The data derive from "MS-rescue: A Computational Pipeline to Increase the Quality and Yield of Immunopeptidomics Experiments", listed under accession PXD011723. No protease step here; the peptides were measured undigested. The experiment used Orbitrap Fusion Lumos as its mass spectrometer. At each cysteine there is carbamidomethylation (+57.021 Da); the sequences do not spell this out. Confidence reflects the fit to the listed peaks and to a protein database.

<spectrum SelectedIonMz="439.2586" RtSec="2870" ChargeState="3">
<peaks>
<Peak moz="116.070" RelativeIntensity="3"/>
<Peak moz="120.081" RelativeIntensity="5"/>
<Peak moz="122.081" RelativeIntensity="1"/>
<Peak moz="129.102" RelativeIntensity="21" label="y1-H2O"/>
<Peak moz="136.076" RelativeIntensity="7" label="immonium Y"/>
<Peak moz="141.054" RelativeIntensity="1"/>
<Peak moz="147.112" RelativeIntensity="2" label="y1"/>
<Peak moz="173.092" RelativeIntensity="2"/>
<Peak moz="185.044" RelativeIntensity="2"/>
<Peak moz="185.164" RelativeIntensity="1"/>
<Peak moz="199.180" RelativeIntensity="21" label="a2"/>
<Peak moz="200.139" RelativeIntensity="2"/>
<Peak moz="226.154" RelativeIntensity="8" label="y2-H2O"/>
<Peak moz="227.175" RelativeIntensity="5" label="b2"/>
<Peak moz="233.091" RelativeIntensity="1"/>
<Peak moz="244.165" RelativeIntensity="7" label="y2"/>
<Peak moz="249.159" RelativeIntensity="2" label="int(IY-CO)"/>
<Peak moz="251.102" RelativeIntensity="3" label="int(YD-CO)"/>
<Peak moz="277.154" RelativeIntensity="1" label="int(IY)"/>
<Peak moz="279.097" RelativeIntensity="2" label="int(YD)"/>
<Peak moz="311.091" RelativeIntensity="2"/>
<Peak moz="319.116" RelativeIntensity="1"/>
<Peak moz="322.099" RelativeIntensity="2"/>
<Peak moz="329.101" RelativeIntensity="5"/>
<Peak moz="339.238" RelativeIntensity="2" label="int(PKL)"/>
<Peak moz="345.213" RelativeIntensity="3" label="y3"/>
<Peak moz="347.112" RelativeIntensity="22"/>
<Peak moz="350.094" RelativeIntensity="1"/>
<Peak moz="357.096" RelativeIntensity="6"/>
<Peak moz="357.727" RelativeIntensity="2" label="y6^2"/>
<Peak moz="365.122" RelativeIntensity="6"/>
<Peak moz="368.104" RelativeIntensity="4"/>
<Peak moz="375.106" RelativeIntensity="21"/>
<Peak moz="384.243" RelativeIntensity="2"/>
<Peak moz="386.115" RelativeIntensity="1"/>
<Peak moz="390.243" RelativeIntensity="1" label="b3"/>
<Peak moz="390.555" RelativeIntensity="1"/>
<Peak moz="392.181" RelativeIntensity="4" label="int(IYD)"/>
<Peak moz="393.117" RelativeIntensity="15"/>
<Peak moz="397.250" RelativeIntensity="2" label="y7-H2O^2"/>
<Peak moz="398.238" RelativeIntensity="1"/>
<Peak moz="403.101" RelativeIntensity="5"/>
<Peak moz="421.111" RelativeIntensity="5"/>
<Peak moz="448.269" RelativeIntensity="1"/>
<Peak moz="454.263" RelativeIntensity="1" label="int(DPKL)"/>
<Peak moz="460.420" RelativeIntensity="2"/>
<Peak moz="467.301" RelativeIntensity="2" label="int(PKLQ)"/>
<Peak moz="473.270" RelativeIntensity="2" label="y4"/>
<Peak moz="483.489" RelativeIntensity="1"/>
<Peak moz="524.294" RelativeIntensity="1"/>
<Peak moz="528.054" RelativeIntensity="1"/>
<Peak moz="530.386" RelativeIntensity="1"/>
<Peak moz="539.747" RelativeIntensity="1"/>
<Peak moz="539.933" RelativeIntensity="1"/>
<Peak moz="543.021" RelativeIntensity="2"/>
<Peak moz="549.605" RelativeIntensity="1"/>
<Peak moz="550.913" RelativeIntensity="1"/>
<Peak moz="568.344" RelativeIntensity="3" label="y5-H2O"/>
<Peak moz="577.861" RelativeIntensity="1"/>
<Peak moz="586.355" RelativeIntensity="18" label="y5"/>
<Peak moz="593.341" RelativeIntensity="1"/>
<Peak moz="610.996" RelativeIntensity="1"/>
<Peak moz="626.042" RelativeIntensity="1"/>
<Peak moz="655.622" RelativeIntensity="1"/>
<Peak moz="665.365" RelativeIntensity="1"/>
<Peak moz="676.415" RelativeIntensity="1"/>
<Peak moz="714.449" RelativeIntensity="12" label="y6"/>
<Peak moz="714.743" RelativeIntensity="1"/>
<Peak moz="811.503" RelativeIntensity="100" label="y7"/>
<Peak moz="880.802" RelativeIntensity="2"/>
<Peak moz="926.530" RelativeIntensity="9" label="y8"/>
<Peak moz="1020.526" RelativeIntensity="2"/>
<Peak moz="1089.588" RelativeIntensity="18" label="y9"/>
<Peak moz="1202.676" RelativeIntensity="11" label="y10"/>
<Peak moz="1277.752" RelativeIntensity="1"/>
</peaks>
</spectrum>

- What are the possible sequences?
  * IIYDPKLQTPK	almost certain, 99%

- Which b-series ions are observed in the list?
  b2 and b3.

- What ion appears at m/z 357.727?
  The signal at m/z 357.727 corresponds to y6^2, namely the last 6 residues (KLQTPK), charge 2+.

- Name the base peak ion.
  The peak at m/z 811.503 is the ion y7, which here means the last 7 residues (PKLQTPK), charge 1+.